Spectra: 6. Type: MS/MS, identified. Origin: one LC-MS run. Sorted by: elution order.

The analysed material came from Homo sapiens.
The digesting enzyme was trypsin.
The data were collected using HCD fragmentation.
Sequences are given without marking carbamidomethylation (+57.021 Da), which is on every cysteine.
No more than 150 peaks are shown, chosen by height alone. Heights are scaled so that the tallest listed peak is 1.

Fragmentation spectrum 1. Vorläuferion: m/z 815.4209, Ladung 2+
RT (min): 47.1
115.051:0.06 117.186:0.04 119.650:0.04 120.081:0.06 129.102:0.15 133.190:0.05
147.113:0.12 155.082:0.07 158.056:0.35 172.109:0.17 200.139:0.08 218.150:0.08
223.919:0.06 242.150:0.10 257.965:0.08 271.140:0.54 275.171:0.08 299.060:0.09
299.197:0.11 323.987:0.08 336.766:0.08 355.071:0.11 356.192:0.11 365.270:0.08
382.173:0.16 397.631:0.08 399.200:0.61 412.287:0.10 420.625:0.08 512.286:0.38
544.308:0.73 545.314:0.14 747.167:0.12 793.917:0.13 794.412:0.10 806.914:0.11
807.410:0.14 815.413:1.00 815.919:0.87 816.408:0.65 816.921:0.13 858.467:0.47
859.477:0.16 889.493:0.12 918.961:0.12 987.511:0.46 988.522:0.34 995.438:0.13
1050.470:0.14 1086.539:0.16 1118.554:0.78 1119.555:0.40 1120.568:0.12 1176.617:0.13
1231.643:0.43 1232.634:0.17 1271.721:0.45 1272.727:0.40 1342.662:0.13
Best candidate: (carb)-NLQLMEGKEPATGAK
ID confidence: 99%
Calculated monoisotopic mass: 1628.8192 Da; Taxon: Homo sapiens; Precursor neutral mass: 1628.827 Da
Interpreted peaks: 147.11 [y1 +K]; 218.15 [y2 +A]; 275.17 [y3 +G]; 544.31 [y6 +PAT]; 858.47 [y9 +GKE]; 987.51 [y10 +E]; 1118.55 [y11 +M]; 1231.64 [y12 +L]; 158.06 [b1 +(carb)-N]; 271.14 [b2 +L]; 399.20 [b3 +Q]; 512.29 [b4 +L]; 1086.54 [b9]; 129.10 [y1-18]; 200.14 [y2-18]; 1342.66 [y13-17]; 382.17 [b3-17]; 806.91 [precursor-17^2]; 815.41 [precursor^2]; 242.15 [int. LQ]; 545.31 [y6 M+1]; 807.41 [precursor-17^2 M+1]; 815.92 [precursor^2 M+1]; 859.48 [y9 M+1]; 988.52 [y10 M+1]; 1119.56 [y11 M+1]; 1120.57 [y11 M+2]

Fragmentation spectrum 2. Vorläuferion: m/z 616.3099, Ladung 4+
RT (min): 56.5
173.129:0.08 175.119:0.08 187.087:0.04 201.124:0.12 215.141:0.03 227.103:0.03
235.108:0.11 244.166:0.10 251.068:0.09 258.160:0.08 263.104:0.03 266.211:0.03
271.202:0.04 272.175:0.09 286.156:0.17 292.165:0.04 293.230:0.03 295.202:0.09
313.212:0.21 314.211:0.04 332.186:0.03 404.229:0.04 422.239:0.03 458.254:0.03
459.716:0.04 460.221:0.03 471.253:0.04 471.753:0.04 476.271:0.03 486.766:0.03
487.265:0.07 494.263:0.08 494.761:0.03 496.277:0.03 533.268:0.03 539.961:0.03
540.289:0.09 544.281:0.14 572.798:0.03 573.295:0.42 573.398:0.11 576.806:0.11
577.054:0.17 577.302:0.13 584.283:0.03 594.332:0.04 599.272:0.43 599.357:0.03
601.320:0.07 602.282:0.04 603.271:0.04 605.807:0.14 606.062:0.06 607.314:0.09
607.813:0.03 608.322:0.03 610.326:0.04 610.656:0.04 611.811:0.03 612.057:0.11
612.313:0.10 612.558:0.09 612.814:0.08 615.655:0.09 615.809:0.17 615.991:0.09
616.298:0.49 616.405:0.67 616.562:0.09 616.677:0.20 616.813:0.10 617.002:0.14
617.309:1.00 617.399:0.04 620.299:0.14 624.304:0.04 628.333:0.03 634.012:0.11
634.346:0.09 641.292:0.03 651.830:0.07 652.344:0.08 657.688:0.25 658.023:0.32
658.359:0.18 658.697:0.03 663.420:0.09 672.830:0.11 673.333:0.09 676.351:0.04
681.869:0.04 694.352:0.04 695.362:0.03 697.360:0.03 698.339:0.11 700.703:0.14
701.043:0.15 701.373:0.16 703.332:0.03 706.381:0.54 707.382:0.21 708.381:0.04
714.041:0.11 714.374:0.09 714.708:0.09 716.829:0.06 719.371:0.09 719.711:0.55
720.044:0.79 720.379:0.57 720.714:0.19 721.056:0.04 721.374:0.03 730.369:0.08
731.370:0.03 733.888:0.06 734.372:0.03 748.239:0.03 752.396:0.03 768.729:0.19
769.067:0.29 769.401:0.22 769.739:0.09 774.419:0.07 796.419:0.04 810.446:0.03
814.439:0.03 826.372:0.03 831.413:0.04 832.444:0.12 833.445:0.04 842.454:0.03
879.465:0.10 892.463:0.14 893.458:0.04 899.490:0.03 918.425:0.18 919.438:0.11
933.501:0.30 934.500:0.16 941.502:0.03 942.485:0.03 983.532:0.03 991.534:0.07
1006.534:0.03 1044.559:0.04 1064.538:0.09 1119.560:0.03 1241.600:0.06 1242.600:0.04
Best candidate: (carb)-DFGEAAKREILSDRHAFETAR
ID confidence: 99%
Calculated monoisotopic mass: 2461.2098 Da; Taxon: Homo sapiens; Precursor neutral mass: 2461.210 Da
Interpreted peaks: 175.12 [y1 +R]; 694.35 [y6]; 831.41 [y7 +H]; 494.26 [y8^2 +R]; 651.83 [y11^2 +LSD]; 610.33 [y15^3]; 634.01 [y16^3 +A]; 657.69 [y17^3 +A]; 700.70 [y18^3 +E]; 719.71 [y19^3 +G]; 768.73 [y20^3 +F]; 576.81 [y20^4]; 459.72 [b8^2]; 676.35 [y6-18]; 941.50 [y16-18^2]; 628.33 [b11-18^2]; 611.81 [precursor-18^4]; 612.06 [precursor-17^4]; 460.22 [b8^2 M+1]; 494.76 [y8^2 M+1]; 577.05 [y20^4 M+1]; 577.30 [y20^4 M+2]; 610.66 [y15^3 M+1]; 612.31 [precursor-17^4 M+1]; 612.56 [precursor-17^4 M+2]; 612.81 [precursor-17^4 M+3]; 634.35 [y16^3 M+1]; 658.02 [y17^3 M+1]; 658.36 [y17^3 M+2]; 658.70 [y17^3 M+3]; 701.04 [y18^3 M+1]; 701.37 [y18^3 M+2]; 720.04 [y19^3 M+1]; 720.38 [y19^3 M+2]; 720.71 [y19^3 M+3]; 769.07 [y20^3 M+1]; 769.40 [y20^3 M+2]; 769.74 [y20^3 M+3]

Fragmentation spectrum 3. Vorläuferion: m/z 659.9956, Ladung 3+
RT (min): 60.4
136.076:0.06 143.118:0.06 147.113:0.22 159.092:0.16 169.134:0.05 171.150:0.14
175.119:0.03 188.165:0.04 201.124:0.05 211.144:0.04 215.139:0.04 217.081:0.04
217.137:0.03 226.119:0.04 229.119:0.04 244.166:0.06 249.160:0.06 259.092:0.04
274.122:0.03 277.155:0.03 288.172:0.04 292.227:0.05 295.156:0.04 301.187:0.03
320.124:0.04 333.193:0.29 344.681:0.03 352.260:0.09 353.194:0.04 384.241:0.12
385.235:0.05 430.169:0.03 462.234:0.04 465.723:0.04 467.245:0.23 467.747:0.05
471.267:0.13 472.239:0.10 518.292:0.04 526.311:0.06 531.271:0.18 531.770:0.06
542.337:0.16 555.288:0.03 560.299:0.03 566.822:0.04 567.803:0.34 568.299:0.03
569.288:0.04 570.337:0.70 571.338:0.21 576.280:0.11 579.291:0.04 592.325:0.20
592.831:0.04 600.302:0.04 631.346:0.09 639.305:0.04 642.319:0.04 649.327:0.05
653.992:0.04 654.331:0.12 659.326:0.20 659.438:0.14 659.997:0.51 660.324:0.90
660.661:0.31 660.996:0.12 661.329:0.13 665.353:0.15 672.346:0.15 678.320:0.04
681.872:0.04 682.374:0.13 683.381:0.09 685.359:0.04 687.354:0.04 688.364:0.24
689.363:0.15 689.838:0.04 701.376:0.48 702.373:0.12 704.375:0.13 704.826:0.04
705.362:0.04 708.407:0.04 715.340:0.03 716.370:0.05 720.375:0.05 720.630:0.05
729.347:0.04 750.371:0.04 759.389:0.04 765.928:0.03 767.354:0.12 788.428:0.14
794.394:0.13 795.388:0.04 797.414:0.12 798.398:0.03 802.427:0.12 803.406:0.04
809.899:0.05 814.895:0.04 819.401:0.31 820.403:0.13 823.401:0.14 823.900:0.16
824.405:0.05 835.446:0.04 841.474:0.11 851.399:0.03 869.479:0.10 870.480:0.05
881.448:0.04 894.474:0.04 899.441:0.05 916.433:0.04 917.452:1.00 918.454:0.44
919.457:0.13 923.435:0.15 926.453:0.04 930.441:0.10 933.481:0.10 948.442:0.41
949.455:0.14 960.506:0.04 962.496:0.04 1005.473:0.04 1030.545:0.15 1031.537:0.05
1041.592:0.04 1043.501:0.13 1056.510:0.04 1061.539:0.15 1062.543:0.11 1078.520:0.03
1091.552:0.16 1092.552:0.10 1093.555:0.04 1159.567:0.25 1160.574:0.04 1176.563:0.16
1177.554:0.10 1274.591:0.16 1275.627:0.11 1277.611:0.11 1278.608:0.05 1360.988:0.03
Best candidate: (carb)-GRLTVMTDLEDKNEWK
ID confidence: 99%
Calculated monoisotopic mass: 1976.9626 Da; Taxon: Homo sapiens; Precursor neutral mass: 1976.965 Da
Interpreted peaks: 147.11 [y1 +K]; 333.19 [y2 +W]; 462.23 [y3 +E]; 576.28 [y4 +N]; 704.38 [y5 +K]; 819.40 [y6 +D]; 948.44 [y7 +E]; 1061.54 [y8 +L]; 531.27 [y8^2]; 1176.56 [y9 +D]; 1277.61 [y10 +T]; 639.31 [y10^2]; 704.83 [y11^2 +M]; 471.27 [b4]; 570.34 [b5 +V]; 701.38 [b6 +M]; 802.43 [b7 +T]; 917.45 [b8 +D]; 1030.55 [b9 +L]; 1159.57 [b10 +E]; 1274.59 [b11 +D]; 823.40 [b14^2 +KNE]; 916.43 [b15^2 +W]; 687.35 [y5-17]; 930.44 [y7-18]; 465.72 [y7-18^2]; 353.19 [b3-17]; 277.16 [b5-17^2]; 899.44 [b8-18]; 750.37 [b13-17^2]; 814.90 [b14-17^2]; 653.99 [precursor-18^3]; 660.00 [precursor^3]; 201.12 [int. TV]; 215.14 [int. LT]; 217.08 [int. TD]; 229.12 [int. DL]; 159.09 [immonium W]; 531.77 [y8^2 M+1]; 571.34 [b5 M+1]; 702.37 [b6 M+1]; 820.40 [y6 M+1]; 823.90 [b14^2 M+1]; 824.41 [b14^2 M+2]; 918.45 [b8 M+1]; 919.46 [b8 M+2]; 1062.54 [y8 M+1]; 1160.57 [b10 M+1]; 1278.61 [y10 M+1]
Likely also present: KIDDPIDEEEEFEELK (3+), giving 472.24 [b4]; 665.35 [y5]; 682.37 [b6]; 794.39 [y6]; 923.44 [y7]; 926.45 [b8]

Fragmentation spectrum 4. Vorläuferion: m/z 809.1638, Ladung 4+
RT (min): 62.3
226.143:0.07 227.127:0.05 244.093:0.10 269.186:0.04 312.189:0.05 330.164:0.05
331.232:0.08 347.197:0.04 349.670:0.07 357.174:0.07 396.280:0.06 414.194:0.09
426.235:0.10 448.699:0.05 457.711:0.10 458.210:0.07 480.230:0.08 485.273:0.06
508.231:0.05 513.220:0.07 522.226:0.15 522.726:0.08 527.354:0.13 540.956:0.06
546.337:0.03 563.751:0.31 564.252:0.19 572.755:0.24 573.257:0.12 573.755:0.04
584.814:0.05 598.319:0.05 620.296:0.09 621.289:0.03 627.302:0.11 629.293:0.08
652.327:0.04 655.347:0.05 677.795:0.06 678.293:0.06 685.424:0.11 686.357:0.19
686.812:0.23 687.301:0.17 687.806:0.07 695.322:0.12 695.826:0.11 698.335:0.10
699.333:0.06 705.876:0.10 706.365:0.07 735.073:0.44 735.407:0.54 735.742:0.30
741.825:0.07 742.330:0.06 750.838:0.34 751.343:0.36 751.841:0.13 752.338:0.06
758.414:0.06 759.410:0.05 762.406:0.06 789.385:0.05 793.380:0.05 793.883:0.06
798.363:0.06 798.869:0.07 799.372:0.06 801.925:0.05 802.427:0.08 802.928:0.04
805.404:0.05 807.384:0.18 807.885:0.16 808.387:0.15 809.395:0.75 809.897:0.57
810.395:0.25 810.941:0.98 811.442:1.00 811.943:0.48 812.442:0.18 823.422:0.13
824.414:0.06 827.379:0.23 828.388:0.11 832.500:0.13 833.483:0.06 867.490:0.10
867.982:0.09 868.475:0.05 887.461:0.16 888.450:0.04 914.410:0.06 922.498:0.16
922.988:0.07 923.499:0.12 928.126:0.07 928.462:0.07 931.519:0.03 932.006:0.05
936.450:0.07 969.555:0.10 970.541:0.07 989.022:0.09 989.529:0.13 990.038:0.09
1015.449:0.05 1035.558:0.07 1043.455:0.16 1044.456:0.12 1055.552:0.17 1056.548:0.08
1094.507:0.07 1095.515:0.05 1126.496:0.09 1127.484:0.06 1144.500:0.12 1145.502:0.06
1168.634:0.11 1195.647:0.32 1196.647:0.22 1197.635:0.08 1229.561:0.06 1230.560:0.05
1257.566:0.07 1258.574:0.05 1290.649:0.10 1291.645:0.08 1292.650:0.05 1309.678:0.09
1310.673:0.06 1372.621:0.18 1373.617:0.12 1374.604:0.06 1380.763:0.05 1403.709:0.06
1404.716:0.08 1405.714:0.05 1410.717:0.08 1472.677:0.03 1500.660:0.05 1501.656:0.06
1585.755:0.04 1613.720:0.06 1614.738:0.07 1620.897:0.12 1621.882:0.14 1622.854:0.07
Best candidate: GERHFAESETLDQLPLTNPEHFGTPVIAK
ID confidence: 99%
Calculated monoisotopic mass: 3232.6153 Da; Taxon: Homo sapiens; Precursor neutral mass: 3232.626 Da
Interpreted peaks: 331.23 [y3 +IAK]; 527.35 [y5 +PV]; 685.42 [y7 +GT]; 832.50 [y8 +F]; 969.56 [y9 +H]; 485.27 [y9^2]; 1195.65 [y11 +PE]; 598.32 [y11^2]; 1309.68 [y12 +N]; 655.35 [y12^2]; 1410.72 [y13 +T]; 705.88 [y13^2]; 762.41 [y14^2 +L]; 1620.90 [y15 +P]; 810.94 [y15^2]; 540.96 [y15^3]; 867.49 [y16^2 +L]; 931.52 [y17^2 +Q]; 989.02 [y18^2 +D]; 480.23 [b4]; 627.30 [b5 +F]; 698.34 [b6 +A]; 349.67 [b6^2]; 827.38 [b7 +E]; 414.19 [b7^2]; 914.41 [b8 +S]; 457.71 [b8^2]; 1043.46 [b9 +E]; 522.23 [b9^2]; 1144.50 [b10 +T]; 572.76 [b10^2]; 1257.57 [b11 +L]; 629.29 [b11^2]; 1372.62 [b12 +D]; 686.81 [b12^2]; 1500.66 [b13 +Q]; 750.84 [b13^2]; 807.38 [b14^2 +L]; 801.93 [y15-18^2]; 802.43 [y15-17^2]; 922.50 [y17-18^2]; 448.70 [b8-18^2]; 513.22 [b9-18^2]; 1126.50 [b10-18]; 1127.48 [b10-17]; 563.75 [b10-18^2]; 620.30 [b11-18^2]; 677.80 [b12-18^2]; 741.83 [b13-18^2]; 798.36 [b14-18^2]; 1472.68 [a13]; 244.09 [int. DQ]; 312.19 [int. PLT]; 330.16 [int. TLD]; 357.17 [int. LDQ]; 426.24 [int. PLTN]; 652.33 [int. PLTNPE]; 458.21 [b8^2 M+1]; 522.73 [b9^2 M+1]; 564.25 [b10-18^2 M+1]; 573.26 [b10^2 M+1]; 573.76 [b10^2 M+2]; 678.29 [b12-18^2 M+1]; 699.33 [b6 M+1]; 742.33 [b13-18^2 M+1]; 751.34 [b13^2 M+1]; 751.84 [b13^2 M+2]; 752.34 [b13^2 M+3]; 798.87 [b14-18^2 M+1]; 799.37 [b14-18^2 M+2]; 802.93 [y15-17^2 M+1]; 807.89 [b14^2 M+1]; 808.39 [b14^2 M+2]; 811.44 [y15^2 M+1]; 811.94 [y15^2 M+2]; 812.44 [y15^2 M+3]; 828.39 [b7 M+1]; 989.53 [y18^2 M+1]; 990.04 [y18^2 M+2]; 1044.46 [b9 M+1]; 1145.50 [b10 M+1]; 1196.65 [y11 M+1]; 1258.57 [b11 M+1]; 1310.67 [y12 M+1]; 1373.62 [b12 M+1]; 1501.66 [b13 M+1]

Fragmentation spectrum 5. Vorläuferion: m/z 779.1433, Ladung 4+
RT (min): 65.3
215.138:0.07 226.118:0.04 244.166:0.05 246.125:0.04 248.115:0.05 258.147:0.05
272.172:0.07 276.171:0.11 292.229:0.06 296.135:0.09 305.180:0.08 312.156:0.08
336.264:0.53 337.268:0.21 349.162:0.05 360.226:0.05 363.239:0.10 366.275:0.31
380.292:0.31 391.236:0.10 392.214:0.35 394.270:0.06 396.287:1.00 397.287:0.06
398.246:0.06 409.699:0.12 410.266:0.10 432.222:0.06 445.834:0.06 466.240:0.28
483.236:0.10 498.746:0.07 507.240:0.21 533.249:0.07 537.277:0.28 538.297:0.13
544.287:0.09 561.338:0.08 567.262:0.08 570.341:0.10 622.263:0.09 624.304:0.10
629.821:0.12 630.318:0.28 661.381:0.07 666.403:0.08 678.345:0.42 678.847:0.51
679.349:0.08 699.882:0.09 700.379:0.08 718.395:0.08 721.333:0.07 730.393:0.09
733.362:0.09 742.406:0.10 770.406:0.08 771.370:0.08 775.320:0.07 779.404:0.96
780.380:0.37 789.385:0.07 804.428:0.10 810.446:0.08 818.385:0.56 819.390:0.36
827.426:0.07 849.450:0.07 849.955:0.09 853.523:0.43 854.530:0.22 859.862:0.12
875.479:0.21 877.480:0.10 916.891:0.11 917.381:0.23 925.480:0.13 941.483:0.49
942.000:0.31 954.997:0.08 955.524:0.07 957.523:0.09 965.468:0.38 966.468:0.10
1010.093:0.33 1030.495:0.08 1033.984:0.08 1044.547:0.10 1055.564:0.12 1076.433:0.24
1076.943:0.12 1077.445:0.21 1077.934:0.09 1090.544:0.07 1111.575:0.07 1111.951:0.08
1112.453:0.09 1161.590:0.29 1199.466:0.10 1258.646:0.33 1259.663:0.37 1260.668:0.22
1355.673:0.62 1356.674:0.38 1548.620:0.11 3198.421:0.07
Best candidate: HASAVASKEDSWTLFKPPPVFPVDN(deam)SSAK
ID confidence: 99%
Calculated monoisotopic mass: 3112.5506 Da; Taxon: Homo sapiens; Precursor neutral mass: 3112.544 Da
Interpreted peaks: 305.18 [y3 +SAK]; 392.21 [y4 +S]; 507.24 [y5 +N(deam)]; 622.26 [y6 +D]; 721.33 [y7 +V]; 818.39 [y8 +P]; 409.70 [y8^2]; 965.47 [y9 +F]; 483.24 [y9^2]; 1161.59 [y11 +PV]; 1258.65 [y12 +P]; 629.82 [y12^2]; 1355.67 [y13 +P]; 678.35 [y13^2]; 742.41 [y14^2 +K]; 544.29 [y15^3 +F]; 296.14 [b3 +HAS]; 466.24 [b5 +AV]; 537.28 [b6 +A]; 624.30 [b7 +S]; 498.75 [b10^2 +KED]; 349.16 [b4-18]; 432.22 [b9-18^2]; 533.25 [b11-18^2]; 733.36 [b14-18^2]; 258.15 [int. SAV]; 312.16 [int. PVD]; 391.24 [int. PPPV]; 678.85 [y13^2 M+1]; 679.35 [y13^2 M+2]; 819.39 [y8 M+1]; 966.47 [y9 M+1]; 1356.67 [y13 M+1]

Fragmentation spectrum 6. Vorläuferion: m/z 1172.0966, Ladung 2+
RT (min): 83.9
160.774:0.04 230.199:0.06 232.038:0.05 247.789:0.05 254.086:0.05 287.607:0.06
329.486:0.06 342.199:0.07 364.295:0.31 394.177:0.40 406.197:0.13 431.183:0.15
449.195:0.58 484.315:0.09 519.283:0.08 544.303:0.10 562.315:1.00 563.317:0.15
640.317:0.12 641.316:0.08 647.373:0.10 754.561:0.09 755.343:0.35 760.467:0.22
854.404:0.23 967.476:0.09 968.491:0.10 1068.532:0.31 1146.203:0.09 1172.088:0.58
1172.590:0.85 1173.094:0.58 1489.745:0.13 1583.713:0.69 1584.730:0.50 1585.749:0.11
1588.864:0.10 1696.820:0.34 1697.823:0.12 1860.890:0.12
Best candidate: KIIEYIGEEEATLVDFVCSK
ID confidence: 90%
Calculated monoisotopic mass: 2342.1716 Da; Taxon: Homo sapiens; Precursor neutral mass: 2342.179 Da
Interpreted peaks: 394.18 [y3 +CSK]; 640.32 [y5 +FV]; 755.34 [y6 +D]; 854.40 [y7 +V]; 967.48 [y8 +L]; 1068.53 [y9 +T]; 1583.71 [y14]; 1696.82 [y15 +I]; 484.32 [b4]; 647.37 [b5 +Y]; 760.47 [b6 +I]; 1588.86 [b14]; 406.20 [int. IEY]; 519.28 [int. IIEY]; 641.32 [y5 M+1]; 1697.82 [y15 M+1]